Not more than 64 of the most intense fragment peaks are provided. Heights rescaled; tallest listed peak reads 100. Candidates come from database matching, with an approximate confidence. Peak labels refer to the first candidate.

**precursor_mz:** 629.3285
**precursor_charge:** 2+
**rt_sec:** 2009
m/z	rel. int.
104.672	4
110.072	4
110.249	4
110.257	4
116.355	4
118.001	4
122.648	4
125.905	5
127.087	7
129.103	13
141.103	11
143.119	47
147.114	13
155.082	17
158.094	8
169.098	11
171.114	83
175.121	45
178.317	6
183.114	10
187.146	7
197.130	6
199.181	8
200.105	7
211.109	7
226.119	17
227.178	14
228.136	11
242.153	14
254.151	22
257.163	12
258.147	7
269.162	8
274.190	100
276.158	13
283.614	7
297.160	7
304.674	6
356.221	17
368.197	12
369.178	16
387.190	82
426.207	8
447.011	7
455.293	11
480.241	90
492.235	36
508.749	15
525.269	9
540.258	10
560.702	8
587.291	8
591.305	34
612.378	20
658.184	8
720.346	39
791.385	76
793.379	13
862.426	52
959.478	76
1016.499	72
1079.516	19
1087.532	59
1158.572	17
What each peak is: 147.114 (y1); 276.158 (y2); 492.235 (y4); 591.305 (y5); 720.346 (y6); 791.385 (y7); 862.426 (y8); 959.478 (y9); 480.241 (y9 2+); 1016.499 (y10); 508.749 (y10 2+); 1087.532 (y11); 1158.572 (y12); 171.114 (b2); 242.153 (b3); 129.103 (y1-H2O); 258.147 (y2-H2O); 387.190 (y3-H2O); 143.119 (a2); 127.087 (int GP-CO); 141.103 (int PA-CO); 155.082 (int GP); 169.098 (int PA); 200.105 (int AAG); 226.119 (int AGP); 297.160 (int AAGP); 369.178 (int PAAE)
Call: VAAGPAAEVSEEK
Conf.: very strong
Elemental formula: C53H88N14O21
Error: +14.0 ppm
Bond coverage: 11 of 12
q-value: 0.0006
Neutral mass: 1256.642 Da
Peptide ends: one end was not made by the enzyme
Order taken from the database: S10-E11

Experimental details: Protease for the digest: trypsin. These are HCD spectra acquired on Orbitrap Fusion Lumos.